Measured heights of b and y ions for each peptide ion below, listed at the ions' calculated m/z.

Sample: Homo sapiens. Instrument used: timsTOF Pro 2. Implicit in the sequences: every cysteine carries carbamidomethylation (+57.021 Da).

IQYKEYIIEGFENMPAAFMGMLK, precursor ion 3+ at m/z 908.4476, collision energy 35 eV
(1543.71,11.7) y14+
(1513.76,5.3) b12+
(1384.71,11.7) b11+
(1339.62,19.7) y12+
(1241.60,26.6) y21++
(1237.65,39.4) b10+
(1210.58,34.6) y11+
(1180.62,14.9) b9+
(1096.54,32.4) y10+
(1051.58,42.0) b8+
(999.49,20.7) b17++
(965.49,100.0) y9+
(938.50,21.3) b7+
(879.92,21.8) b14++
(868.44,25.5) y8+
(836.88,7.4) y15++
(825.41,5.9) b6+
(814.40,44.1) b13++
(797.40,8.0) y7+
(772.36,23.9) y14++
(757.38,14.4) b12++
(743.85,16.0) y13++
(726.37,25.5) y6+
(692.86,56.4) b11++
(670.31,11.2) y12++
(662.35,36.7) b5+
(619.33,25.0) b10++
(605.79,16.5) y11++
(590.82,26.6) b9++
(579.30,5.3) y5+
(548.77,39.9) y10++
(526.29,36.2) b8++
(483.25,47.9) y9++
(469.75,23.4) b7++
(448.26,29.8) y4+
(413.21,6.4) b6++
(405.21,5.3) b3+
(260.20,53.2) y2+

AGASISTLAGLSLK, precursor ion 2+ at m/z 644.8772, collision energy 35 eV
(1217.71,23.9) y13+
(1089.65,12.5) y11+
(1002.62,62.5) y10+
(942.53,11.4) b11+
(889.54,37.5) y9+
(802.50,100.0) y8+
(701.46,56.8) y7+
(588.37,29.5) y6+
(517.33,81.8) y5+
(347.23,56.8) y3+
(260.20,34.1) y2+

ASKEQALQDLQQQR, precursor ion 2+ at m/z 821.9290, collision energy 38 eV
(1468.74,37.1) b13+
(1356.69,44.3) y11+
(1227.64,13.4) y10+
(1212.62,56.7) b11+
(1099.59,48.5) y9+
(1084.56,10.3) b10+
(1028.55,44.3) y8+
(971.48,25.8) b9+
(915.46,25.8) y7+
(856.45,68.0) b8+
(787.41,28.9) y6+
(728.39,100.0) b7+
(672.38,80.4) y5+
(615.31,59.8) b6+
(559.29,35.1) y4+
(544.27,38.1) b5+
(431.24,57.7) y3+
(416.21,15.5) b4+
(303.18,57.7) y2+

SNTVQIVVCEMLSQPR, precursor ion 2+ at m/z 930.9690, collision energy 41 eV
(1589.77,24.0) b14+
(1558.81,12.0) y13+
(1461.71,23.0) b13+
(1459.74,45.0) y12+
(1374.68,34.0) b12+
(1331.68,50.0) y11+
(1261.59,10.0) b11+
(1218.60,83.0) y10+
(1119.53,100.0) y9+
(1020.46,69.0) y8+
(860.43,47.0) y7+
(841.48,22.0) b8+
(742.41,49.0) b7+
(731.39,31.0) y6+
(643.34,21.0) b6+
(600.35,48.0) y5+
(530.26,98.0) b5+
(487.26,73.0) y4+
(402.20,57.0) b4+
(400.23,54.0) y3+
(303.13,66.0) b3+
(272.17,57.0) y2+
(202.08,68.0) b2+

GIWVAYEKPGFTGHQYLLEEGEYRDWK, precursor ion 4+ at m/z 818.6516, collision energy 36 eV
(1324.62,66.7) y10+
(1227.10,75.3) y20++
(1211.53,34.6) y9+
(1163.05,100.0) y19++
(1114.52,28.4) y18++
(1095.55,54.3) b19++
(1082.49,49.4) y8+
(1012.48,12.3) y16++
(836.42,40.7) b15++
(819.40,50.6) b7+
(800.89,72.9) y12++
(772.39,77.8) b14++
(662.81,37.0) y10++
(527.30,28.4) b5+
(456.26,51.9) b4+
(384.20,30.9) y5++
(357.19,97.5) b3+
(333.19,76.6) y2+

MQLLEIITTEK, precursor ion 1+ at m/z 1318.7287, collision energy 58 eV
(1172.62,27.9) b10+
(1043.58,45.1) b9+
(946.55,59.0) y8+
(942.53,18.8) b8+
(841.49,18.8) b7+
(728.40,45.9) b6+
(704.42,60.6) y6+
(615.32,30.3) b5+
(591.33,100.0) y5+
(486.27,35.3) b4+
(478.25,19.7) y4+

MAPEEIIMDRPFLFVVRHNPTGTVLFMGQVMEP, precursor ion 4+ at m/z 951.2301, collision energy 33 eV
(1571.81,14.7) b27++
(1506.29,100.0) b26++
(1376.21,61.8) b24++
(1326.67,14.7) b23++
(1251.61,51.5) y11+
(1247.64,64.7) b21++
(1186.62,48.5) y21++
(1186.56,14.7) b10+
(938.41,79.4) y8+
(791.34,14.7) y7+
(671.31,48.5) b6+
(660.30,48.5) y6+
(475.22,79.4) y4+
(376.15,63.2) y3+
(300.14,14.7) b3+

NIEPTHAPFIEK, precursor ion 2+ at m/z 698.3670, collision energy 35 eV
(1281.68,8.7) y11+
(1249.62,48.4) b11+
(1168.60,36.5) y10+
(1120.58,31.0) b10+
(1039.56,49.2) y9+
(1007.49,8.7) b9+
(942.50,18.2) y8+
(841.46,7.9) y7+
(763.37,48.4) b7+
(704.40,77.8) y6+
(692.34,21.4) b6+
(633.36,96.0) y5+
(555.28,62.7) b5+
(536.31,19.0) y4+
(454.23,8.7) b4+
(389.24,64.3) y3+
(357.18,100.0) b3+
(276.16,16.7) y2+
(228.13,36.5) b2+

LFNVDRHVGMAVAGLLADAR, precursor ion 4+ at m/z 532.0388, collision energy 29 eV
(1467.75,15.0) b14+
(1339.69,38.4) b12+
(981.53,20.3) b8+
(882.46,7.5) b7+
(786.45,7.5) y8+
(734.38,9.8) b14++
(715.41,34.6) y7+
(705.87,36.1) b13++
(670.35,40.6) b12++
(622.34,35.3) y13++
(620.82,100.0) b11++
(589.30,60.9) b5+
(585.30,58.6) b10++
(545.30,87.2) y5+
(519.78,57.1) b9++
(441.73,18.8) b7++
(432.22,99.3) y4+
(373.20,17.3) b6++
(361.18,41.4) y3+
(273.16,27.1) y5++
(246.16,48.9) y2+

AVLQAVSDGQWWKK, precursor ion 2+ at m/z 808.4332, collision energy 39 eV
(1445.75,16.9) y12+
(1332.67,28.6) y11+
(1204.61,97.4) y10+
(1155.58,13.0) b11+
(1133.57,28.6) y9+
(1034.51,89.6) y8+
(947.47,100.0) y7+
(832.45,19.5) y6+
(784.42,46.8) b8+
(647.37,53.2) y4+
(582.36,64.9) b6+
(483.29,29.9) b5+
(461.29,39.0) y3+
(412.26,33.8) b4+
(284.20,33.8) b3+

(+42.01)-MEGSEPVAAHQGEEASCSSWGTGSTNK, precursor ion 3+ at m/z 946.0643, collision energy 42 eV
(1565.65,72.9) b15+
(1332.07,11.5) y26++
(1271.53,71.9) y12+
(1267.55,40.6) y25++
(1239.04,10.4) y24++
(1195.52,32.3) y23++
(1184.50,22.9) y11+
(1131.00,62.5) y22++
(1051.45,40.6) b10+
(1032.94,46.9) y20++
(1024.47,53.1) y10+
(997.42,34.4) y19++
(937.44,21.9) y9+
(850.41,21.9) y8+
(772.32,36.5) b7+
(671.79,30.2) y13++
(664.33,100.0) y7+
(607.30,21.9) y6+
(576.20,20.8) b5+
(506.26,30.2) y5+
(449.24,52.1) y4+
(447.15,44.8) b4+
(425.71,97.9) y8++
(362.20,10.4) y3+
(360.12,59.4) b3+
(303.10,37.5) b2+